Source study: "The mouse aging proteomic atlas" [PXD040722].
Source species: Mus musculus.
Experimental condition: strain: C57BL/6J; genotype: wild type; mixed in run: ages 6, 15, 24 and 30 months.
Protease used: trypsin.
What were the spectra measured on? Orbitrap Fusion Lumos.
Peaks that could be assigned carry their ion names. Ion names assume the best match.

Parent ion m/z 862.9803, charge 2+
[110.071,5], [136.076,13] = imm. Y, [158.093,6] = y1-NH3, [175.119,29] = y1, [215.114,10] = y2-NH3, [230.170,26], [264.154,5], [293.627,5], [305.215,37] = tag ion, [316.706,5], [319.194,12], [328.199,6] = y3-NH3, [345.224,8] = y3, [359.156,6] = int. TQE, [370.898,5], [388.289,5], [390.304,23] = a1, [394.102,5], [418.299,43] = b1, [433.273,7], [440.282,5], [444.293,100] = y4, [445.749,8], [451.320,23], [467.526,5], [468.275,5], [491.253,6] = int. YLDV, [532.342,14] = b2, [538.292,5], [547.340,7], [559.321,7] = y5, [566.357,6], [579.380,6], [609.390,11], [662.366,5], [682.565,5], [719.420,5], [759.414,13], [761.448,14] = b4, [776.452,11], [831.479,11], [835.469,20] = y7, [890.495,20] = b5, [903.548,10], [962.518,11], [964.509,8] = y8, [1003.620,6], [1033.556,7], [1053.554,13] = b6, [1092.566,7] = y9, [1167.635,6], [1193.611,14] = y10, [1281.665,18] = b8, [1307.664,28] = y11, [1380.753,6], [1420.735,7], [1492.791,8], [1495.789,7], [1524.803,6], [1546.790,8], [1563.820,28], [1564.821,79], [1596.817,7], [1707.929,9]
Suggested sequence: [+304.2071]-INTQEYLDVLGR, probability 99%
Modifications: a TMTpro tag on the N-terminus; Calculated mass: 1723.9429 Da; Precursor error: +1.8 ppm; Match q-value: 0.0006; Measured neutral mass: 1723.946 Da; Order taken from the database: L10-G11